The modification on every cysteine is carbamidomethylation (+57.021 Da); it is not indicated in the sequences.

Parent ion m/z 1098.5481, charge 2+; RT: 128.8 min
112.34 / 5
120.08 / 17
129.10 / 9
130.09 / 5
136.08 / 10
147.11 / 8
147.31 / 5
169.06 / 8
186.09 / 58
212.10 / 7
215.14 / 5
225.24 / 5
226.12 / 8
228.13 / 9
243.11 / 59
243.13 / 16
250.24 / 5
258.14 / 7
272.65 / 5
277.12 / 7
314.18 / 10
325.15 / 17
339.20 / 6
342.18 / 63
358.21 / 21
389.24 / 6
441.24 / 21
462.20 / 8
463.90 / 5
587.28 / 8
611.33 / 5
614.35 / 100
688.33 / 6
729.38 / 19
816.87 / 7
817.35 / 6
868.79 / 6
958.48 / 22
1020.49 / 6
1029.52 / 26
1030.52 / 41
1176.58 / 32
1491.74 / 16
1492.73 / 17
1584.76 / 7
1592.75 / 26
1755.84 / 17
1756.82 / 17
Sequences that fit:
1. NAGVVYTSDLFATQDPQIEK - very high
Mods: none | Calculated monoisotopic mass: 2195.0746 Da | Mass error: +3.2 ppm | Cleavages seen: 12 of 19 | Observed mass: 2195.082 Da | Order not shown by the fragments: N1-A2, Y6-T7, S8-L10, T13-Q14, P16-Q17, I18-E19
Annotation: 120.08 Imm-F, 129.10 y1-H2O, 130.09 y1-NH3, 136.08 Imm-Y, 147.11 y1, 169.06 b2-NH3, 186.09 b2, 215.14 internal-IE-CO, 226.12 internal-PQ, 228.13 internal-AGV, 243.11 b3, 243.13 internal-IE, 258.14 y2-H2O, 314.18 a4, 325.15 b4-NH3, 339.20 internal-PQI, 342.18 b4, 389.24 y3, 441.24 b5, 587.28 b6-NH3, 614.35 y5, 688.33 b7-NH3, 729.38 y6, 958.48 y8, 1020.49 b10, 1029.52 y9, 1176.58 y10, 1491.74 y13, 1492.73 y13 iso1, 1755.84 y15

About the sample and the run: The sample was obtained from Homo sapiens. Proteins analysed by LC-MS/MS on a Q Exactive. Fragmentation | HCD.